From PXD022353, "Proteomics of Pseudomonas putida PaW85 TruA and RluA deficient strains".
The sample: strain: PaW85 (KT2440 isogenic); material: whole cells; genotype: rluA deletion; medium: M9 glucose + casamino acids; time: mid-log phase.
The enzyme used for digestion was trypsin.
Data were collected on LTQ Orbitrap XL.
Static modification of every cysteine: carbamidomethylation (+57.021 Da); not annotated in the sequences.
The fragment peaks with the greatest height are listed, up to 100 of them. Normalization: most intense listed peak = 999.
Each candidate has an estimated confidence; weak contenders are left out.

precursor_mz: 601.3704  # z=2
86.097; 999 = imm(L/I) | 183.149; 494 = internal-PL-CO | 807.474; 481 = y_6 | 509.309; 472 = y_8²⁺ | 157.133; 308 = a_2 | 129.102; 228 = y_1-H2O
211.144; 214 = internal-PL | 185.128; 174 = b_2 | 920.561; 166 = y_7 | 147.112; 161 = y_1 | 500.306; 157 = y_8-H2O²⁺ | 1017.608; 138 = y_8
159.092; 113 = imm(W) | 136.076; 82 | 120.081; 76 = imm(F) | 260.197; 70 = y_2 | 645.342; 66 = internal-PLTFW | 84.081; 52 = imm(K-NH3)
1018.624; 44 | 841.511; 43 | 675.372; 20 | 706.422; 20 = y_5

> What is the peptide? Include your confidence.
LAPLTFWILK
Match confidence: very strong, 99%

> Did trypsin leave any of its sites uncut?
There are none.

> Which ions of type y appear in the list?
y1, y2, y5, y6, y7 and y8.

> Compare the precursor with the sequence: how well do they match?
Compared with the calculated m/z (601.3708), the error amounts to -0.7 ppm.

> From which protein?
Lipid-A-disaccharide synthase (lpxB, Q88MG7), residues 289 to 298.